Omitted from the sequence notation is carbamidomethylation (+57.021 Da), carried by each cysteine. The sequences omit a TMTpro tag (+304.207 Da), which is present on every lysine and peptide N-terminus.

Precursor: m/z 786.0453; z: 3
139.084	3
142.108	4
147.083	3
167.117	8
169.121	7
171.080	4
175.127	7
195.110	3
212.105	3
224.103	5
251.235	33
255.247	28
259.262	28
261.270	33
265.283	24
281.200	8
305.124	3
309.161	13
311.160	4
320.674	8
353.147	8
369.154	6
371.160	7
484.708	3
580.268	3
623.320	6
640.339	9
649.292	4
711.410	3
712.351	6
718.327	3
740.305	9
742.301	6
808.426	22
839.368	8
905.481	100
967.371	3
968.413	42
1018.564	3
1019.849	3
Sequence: DCCVEPGSELPPAPPPSSR (probable)
Precursor error: -0.8 ppm
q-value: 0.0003
Precursor neutral mass: 2355.114 Da
Annotated peaks:
139.084	3 = ?
142.108	4 = ?
147.083	3 = ?
167.117	8 = int(PP-CO)
169.121	7 = ?
171.080	4 = ?
175.127	7 = ?
195.110	3 = int(PP)
212.105	3 = ?
224.103	5 = ?
251.235	33 = ?
255.247	28 = ?
259.262	28 = ?
261.270	33 = ?
265.283	24 = ?
281.200	8 = ?
305.124	3 = ?
309.161	13 = ?
311.160	4 = ?
320.674	8 = y6++
353.147	8 = ?
369.154	6 = ?
371.160	7 = ?
484.708	3 = ?
580.268	3 = b2
623.320	6 = y6-NH3
640.339	9 = y6
649.292	4 = ?
711.410	3 = ?
712.351	6 = ?
718.327	3 = ?
740.305	9 = b3
742.301	6 = ?
808.426	22 = y8
839.368	8 = b4
905.481	100 = y9
967.371	3 = ?
968.413	42 = b5
1018.564	3 = y10
1019.849	3 = ?

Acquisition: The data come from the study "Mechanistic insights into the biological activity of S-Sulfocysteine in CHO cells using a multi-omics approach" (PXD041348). Sample origin: Cricetulus griseus. Sample details: run type: fraction series; strain: CHO-K1 GS; material: cells; extract: tryptic peptides, high pH reversed-phase fraction; fraction: fraction 1. The digest was prepared with trypsin. Recorded on timsTOF Pro.